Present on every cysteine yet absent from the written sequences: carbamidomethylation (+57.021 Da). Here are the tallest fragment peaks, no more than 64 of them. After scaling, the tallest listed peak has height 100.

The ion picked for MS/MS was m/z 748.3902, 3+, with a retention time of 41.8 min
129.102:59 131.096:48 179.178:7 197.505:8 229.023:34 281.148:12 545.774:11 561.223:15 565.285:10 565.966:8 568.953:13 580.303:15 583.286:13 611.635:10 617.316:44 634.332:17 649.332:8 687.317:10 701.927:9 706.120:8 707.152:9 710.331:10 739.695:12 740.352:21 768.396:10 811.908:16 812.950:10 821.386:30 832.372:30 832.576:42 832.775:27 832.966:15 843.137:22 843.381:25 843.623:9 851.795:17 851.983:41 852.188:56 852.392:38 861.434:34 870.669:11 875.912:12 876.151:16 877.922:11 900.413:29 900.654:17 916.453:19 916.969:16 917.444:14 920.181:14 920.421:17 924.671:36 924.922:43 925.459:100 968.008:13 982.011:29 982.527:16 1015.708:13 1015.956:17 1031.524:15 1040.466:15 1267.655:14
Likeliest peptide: KCGSKDNIKHVPGGGSVQIVY
Posterior probability: 0.90
Elemental formula: C97H159N29O30S | Explained intensity: 21% | Backbone bonds with an ion: 7 of 20 | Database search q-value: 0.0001 | Species: Homo sapiens | Order taken from the database: K1-K9, H10-V11, P12-G15, V20-Y21
Peak labels: b18²⁺ at 925.459; b17²⁺ at 861.434; b19²⁺ at 982.011; b18-H2O²⁺ at 916.453; b11²⁺ at 634.332; b16²⁺ at 811.908; b18-NH3²⁺ at 916.969; b9 at 1031.524; b11 at 1267.655; y2 at 281.148; b15²⁺ at 768.396

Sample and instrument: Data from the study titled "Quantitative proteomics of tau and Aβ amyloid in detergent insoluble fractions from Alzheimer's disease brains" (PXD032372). The biological source of the sample is Homo sapiens. The sample: material: frontal cortex; clinical group: Alzheimer's disease. The digestion used Lys-N. Which instrument and fragmentation? Orbitrap Eclipse and HCD.